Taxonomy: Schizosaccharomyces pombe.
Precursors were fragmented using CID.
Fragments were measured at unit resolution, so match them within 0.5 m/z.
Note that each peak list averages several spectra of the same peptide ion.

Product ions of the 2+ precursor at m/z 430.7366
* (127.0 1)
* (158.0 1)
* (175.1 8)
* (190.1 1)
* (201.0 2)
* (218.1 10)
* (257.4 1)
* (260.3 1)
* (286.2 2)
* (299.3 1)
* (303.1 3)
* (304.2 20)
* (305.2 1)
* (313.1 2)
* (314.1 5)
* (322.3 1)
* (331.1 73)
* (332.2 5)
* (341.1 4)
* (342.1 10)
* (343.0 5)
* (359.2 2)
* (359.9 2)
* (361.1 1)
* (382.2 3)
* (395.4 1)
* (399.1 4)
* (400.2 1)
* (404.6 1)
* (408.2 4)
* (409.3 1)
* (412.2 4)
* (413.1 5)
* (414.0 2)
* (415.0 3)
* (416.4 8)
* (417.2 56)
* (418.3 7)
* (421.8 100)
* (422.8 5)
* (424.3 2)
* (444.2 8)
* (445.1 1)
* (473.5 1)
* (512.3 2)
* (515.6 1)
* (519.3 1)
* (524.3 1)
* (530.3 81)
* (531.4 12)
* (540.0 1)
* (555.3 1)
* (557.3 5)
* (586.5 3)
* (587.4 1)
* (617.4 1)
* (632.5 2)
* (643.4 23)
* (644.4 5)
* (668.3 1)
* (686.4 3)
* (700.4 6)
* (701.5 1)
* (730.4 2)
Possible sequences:
* C(+57.02)GLLLER [0.99]
Mods: carbamidomethylation on C1; Elemental formula: C36H65N11O11S; Explained intensity: 80%; Bond coverage: 6 of 6; Protein: NAD-dependent malic enzyme (mae2, P40375); Species: Schizosaccharomyces pombe; Residues whose order the peaks leave open: none
Peak identities: y1 175.1, y2 304.2, y3 417.2, y4 530.3, y5 643.4, y6 700.4, b2 218.1, b3 331.1, b4 444.2, b5 557.3, b6 686.4, y2-H2O 286.2, b3-H2O 313.1, a3 303.1, precursor-H2O 2+ 421.8, y3 M+1 418.3, b4 M+1 445.1, y4 M+1 531.4, y5 M+1 644.4, y6 M+1 701.5